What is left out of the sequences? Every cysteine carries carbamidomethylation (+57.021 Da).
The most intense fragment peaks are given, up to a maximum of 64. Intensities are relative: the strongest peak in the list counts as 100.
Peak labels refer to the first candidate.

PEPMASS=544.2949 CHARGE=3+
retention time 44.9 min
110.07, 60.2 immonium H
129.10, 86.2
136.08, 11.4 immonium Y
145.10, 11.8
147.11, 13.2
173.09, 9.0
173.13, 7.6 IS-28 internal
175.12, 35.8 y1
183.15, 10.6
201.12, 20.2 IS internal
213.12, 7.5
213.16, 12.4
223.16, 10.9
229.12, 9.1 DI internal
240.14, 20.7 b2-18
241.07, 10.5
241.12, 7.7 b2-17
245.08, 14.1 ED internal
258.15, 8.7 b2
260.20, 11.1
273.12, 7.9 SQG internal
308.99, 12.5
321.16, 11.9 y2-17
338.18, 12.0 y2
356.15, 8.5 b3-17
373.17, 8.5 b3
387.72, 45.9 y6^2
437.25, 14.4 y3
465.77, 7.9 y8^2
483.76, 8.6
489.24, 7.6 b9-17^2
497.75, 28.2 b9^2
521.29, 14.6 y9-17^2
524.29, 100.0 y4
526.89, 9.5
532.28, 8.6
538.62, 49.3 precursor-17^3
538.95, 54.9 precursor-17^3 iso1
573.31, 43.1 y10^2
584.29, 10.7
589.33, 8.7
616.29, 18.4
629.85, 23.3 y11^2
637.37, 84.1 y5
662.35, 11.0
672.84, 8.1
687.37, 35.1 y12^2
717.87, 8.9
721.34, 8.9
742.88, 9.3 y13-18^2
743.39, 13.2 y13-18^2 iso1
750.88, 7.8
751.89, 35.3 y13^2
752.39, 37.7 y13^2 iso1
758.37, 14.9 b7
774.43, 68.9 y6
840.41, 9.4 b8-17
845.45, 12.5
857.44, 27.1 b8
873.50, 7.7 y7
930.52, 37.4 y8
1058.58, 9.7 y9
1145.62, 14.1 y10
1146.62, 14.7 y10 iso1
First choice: KEDISQGVHISVYR
Posterior probability: 99%
PTMs: none
Molecular formula: C71H115N21O23
Source protein: U4/U6 small nuclear ribonucleoprotein Prp3 (PRPF3, O43395)
Residues: 534-547
Taxon: Homo sapiens
Observed mass: 1629.863 Da
Residues whose order the peaks leave open: none

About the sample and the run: Species sampled: Homo sapiens. Precursors were fragmented using HCD.